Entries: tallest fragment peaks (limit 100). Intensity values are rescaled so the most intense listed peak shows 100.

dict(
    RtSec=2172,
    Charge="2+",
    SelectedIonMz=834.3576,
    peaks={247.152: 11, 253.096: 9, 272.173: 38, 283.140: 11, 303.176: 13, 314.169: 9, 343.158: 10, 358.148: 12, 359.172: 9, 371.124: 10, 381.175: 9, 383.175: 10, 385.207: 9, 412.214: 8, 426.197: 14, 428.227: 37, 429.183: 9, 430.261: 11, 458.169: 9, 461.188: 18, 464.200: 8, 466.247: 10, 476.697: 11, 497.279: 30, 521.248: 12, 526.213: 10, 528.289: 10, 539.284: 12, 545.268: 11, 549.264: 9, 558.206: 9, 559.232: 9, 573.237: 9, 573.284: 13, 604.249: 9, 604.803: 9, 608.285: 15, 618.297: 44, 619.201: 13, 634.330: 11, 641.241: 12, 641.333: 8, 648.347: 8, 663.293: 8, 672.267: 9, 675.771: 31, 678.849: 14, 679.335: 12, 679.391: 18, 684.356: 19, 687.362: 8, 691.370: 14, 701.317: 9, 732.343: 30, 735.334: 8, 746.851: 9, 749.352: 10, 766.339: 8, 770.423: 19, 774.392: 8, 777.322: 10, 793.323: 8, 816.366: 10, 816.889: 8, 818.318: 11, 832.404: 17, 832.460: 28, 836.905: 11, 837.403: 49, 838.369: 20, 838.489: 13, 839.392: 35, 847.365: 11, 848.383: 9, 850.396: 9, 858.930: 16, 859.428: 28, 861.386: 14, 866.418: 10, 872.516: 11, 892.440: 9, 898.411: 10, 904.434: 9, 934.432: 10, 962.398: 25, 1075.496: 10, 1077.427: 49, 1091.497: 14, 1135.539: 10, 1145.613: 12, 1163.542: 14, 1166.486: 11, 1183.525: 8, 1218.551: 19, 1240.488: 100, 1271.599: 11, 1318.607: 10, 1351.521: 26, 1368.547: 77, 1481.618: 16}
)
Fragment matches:
272.17	a2
303.18	y2
428.23	b3
521.25	y4
573.28	b4-H2O
618.30	y5
675.77	y11-H2O++
732.34	y6
847.37	y7
962.40	y8
1077.43	y9
1240.49	y10
1351.52	y11-NH3
1368.55	y11
1481.62	y12
Best match: WIQYDDDNPSMQR - 99%
PTMs: none
Elemental formula: C71H102N20O25S
Calculated monoisotopic mass: 1666.7046 Da
Backbone bonds with an ion: 10 of 12
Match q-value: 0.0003
Residues the ladder does not order: S10-M11, Q12-R13

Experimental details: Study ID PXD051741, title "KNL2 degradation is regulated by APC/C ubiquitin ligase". The analysed material came from Arabidopsis thaliana. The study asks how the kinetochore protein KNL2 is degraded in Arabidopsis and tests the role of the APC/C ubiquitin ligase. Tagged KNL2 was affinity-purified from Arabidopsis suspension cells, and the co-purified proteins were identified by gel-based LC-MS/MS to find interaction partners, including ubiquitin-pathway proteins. Sample details: extract: IgG bead affinity purification, in-gel tryptic digest. Proteolysis was carried out with trypsin. Analysis was carried out on maXis.